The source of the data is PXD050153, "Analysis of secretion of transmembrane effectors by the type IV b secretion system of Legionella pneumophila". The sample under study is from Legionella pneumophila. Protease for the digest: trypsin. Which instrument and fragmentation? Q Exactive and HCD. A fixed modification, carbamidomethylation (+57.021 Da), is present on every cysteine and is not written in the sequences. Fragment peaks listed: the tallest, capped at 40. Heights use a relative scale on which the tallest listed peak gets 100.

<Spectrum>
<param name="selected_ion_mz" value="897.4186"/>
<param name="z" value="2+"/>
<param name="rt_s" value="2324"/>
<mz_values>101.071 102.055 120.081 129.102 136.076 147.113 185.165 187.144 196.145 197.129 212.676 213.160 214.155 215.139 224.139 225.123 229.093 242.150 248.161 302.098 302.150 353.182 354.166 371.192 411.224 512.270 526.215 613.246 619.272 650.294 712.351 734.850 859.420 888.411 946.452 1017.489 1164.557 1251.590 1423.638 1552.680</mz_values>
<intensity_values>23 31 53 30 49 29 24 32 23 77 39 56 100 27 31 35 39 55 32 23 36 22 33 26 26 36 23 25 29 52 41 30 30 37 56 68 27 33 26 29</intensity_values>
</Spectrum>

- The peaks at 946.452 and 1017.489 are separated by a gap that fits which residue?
  The spacing comes out at 71.037. That corresponds to alanine (A), residue mass 71.037.

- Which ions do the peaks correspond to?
  147.113 [y1], 248.161 [y2], 411.224 [y3], 512.270 [y4], 712.351 [y6], 859.420 [y7], 946.452 [y8], 1017.489 [y9], 1164.557 [y10], 1251.590 [y11], 1423.638 [y13], 1552.680 [y14], 242.150 [b2], 371.192 [b3], 129.102 [y1-18], 224.139 [b2-18], 225.123 [b2-17], 353.182 [b3-18], 354.166 [b3-17], 526.215 [b5-17], 613.246 [b6-17], 101.071 [a1], 214.155 [a2], 888.411 [precursor-18(2+)], 302.098 [EGD internal], 102.055 [immonium E], 120.081 [immonium F], 136.076 [immonium Y]

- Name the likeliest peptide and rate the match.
  #1 QLEGDSFASFAETYTK, probability 99%